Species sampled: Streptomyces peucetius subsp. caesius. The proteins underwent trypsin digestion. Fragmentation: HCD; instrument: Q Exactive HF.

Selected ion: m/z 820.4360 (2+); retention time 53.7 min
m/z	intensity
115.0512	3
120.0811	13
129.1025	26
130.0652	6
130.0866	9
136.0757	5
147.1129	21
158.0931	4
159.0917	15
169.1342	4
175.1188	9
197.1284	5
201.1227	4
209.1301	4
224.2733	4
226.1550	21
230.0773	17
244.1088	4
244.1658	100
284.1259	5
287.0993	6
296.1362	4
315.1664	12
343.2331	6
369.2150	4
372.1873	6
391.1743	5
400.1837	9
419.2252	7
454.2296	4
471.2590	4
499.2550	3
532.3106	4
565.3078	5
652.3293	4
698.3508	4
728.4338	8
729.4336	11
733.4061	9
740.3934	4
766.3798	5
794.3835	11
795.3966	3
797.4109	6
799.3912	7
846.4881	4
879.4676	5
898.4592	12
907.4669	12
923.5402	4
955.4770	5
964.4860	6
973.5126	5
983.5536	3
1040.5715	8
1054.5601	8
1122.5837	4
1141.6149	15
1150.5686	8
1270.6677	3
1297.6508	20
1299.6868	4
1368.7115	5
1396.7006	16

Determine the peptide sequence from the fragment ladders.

Precursor neutral mass is 1638.857 Da (m/z 820.4360, charge state 2+).

y series read C-terminus first; origin at water plus a proton (19.018):
y1 147.1129: +128.0951 = K
y2 244.1658: +97.0529 = P
y3 343.2331: +99.0673 = V
y? 733.4061: +390.1730 = an open gap
y? 846.4881: +113.0820 = L/I
y? 983.5536: +137.0655 = H
y? 1040.5715: +57.0179 = G
y? 1141.6149: +101.0434 = T
Intact peptide (MH+) less the final y ion: 498.25 = an open gap

The b series goes from the N-terminus, and its starting value is a proton (1.007):
b? 115.0512: +114.0439 = perhaps N, or G + G
b? 230.0773: +115.0261 = D
b? 400.1837: +170.1064 = a mass that would fit A + V, or G + L/I
b? 499.2550: +99.0713 = V
b? 794.3835: +295.1285 = an open gap
b? 907.4669: +113.0834 = L/I
b? 964.4860: +57.0191 = G
b? 1150.5686: +186.0826 = W
b? 1297.6508: +147.0822 = F
b? 1396.7006: +99.0498 = V
From the final b ion to the whole peptide (MH+ minus water): 225.15 = a mass that would fit K + P

Putting the steps together: [114.0439 Da]D[170.1064 Da]VTGHLGWFVPK. This is not a full sequence. Leu and Ile weigh the same, so both are written L.

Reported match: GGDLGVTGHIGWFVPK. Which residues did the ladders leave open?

- GG: calculated 114.043, observed 114.0439
- LG: calculated 170.106, observed 170.1064
Peptide mass: 1638.852 Da (calculated).

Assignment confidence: 99%
Fragment ions:
147.1129: y1
244.1658: y2
343.2331: y3
733.4061: y6
846.4881: y7
983.5536: y8
1040.5715: y9
1141.6149: y10
115.0512: b2
230.0773: b3
400.1837: b5
499.2550: b6
794.3835: b9
907.4669: b10
964.4860: b11
1150.5686: b12
1297.6508: b13
1396.7006: b14
129.1025: y1-18
130.0866: y1-17
226.1550: y2-18
372.1873: a5
471.2590: a6
879.4676: a10
1368.7115: a14
169.1342: internal VP-28
197.1284: internal VP
201.1227: internal VT
244.1088: internal GW
296.1362: internal TGH
315.1664: internal GVTG
391.1743: internal GWF
120.0811: Imm-F
159.0917: Imm-W